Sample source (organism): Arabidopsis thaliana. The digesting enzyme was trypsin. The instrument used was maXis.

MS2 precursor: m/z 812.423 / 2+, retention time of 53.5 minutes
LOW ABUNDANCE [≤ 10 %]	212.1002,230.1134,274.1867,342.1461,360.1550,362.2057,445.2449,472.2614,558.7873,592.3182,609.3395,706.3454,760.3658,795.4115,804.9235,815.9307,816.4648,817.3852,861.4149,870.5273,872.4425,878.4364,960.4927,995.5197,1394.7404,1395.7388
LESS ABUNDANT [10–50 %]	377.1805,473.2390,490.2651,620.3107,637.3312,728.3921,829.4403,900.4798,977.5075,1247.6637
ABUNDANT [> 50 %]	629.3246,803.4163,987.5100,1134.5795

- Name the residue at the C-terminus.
  Arginine (R)

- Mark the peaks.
  274.19 → y2
629.32 → y5
728.39 → y6
829.44 → y7
900.48 → y8
987.51 → y9
1134.58 → y10
1247.66 → y11
1394.74 → y12
230.11 → b2
377.18 → b3
490.27 → b4
637.33 → b5
995.52 → b9
558.79 → y10-H2O 2+
212.10 → b2-H2O
360.16 → b3-NH3
473.24 → b4-NH3
620.31 → b5-NH3
878.44 → b8-H2O
977.51 → b9-H2O
609.34 → a5
803.42 → prec-H2O 2+
362.21 → internal TFL

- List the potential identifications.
  QTFLFSATVPEEVR, probability 0.99

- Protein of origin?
  DEAD-box ATP-dependent RNA helicase 26 (RH26, Q9FNM7), residues 570 to 583; the same sequence is also encoded elsewhere (other genes: 6).